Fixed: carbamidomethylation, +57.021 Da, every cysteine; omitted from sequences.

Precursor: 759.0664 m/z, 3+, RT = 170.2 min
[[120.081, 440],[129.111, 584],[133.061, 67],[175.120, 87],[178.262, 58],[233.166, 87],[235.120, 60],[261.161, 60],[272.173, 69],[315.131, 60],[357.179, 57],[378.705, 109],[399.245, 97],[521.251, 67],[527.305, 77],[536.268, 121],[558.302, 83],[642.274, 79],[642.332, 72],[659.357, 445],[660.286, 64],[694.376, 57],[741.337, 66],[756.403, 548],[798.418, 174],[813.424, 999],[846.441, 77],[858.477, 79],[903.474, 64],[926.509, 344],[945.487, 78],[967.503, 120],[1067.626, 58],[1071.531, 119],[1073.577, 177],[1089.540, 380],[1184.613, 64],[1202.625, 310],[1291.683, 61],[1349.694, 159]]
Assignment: HPSLSYLFSGLFIGPTSQAPR
Match probability: 99%
Competing matches: nothing close
Mods: none
Error: -1.0 ppm
Matched intensity: 66%
Cleavages seen: 11 of 20
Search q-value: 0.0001
Protein match: Transglutaminase-like protein (RHE_CH03589, Q2K492)
Location: 750-770
Identified fragments:
F immonium: 120.081
y1: 175.120
int. LF-CO: 233.166
b2: 235.120
int. LF: 261.161
y2: 272.173
y7++: 378.705
b10-H2O++: 536.268
y5: 558.302
y7: 756.403
b7: 798.418
y8: 813.424
y9: 926.509
b8: 945.487
b10-H2O: 1071.531
y10: 1073.577
b10: 1089.540
b11-H2O: 1184.613
b11: 1202.625
b12: 1349.694

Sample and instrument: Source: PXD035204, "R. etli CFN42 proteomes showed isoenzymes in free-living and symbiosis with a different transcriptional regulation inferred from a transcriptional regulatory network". The sample analysed here came from Rhizobium etli CFN 42. Cells lysed in urea/CHAPS, reduced, alkylated with IAA, ethanol-precipitated, lysines chemically acetylated, trypsin-digested, SDC removed; nano-LC-MS/MS on Orbitrap, MaxQuant label-free identification. Recorded for this sample: strain: CFN42; material: free-living cells; setting: free-living culture; time: 6 h growth; medium: minimal medium with ammonium chloride and succinate. The protease used was trypsin. The measurements used LTQ as the mass spectrometer and HCD for fragmentation.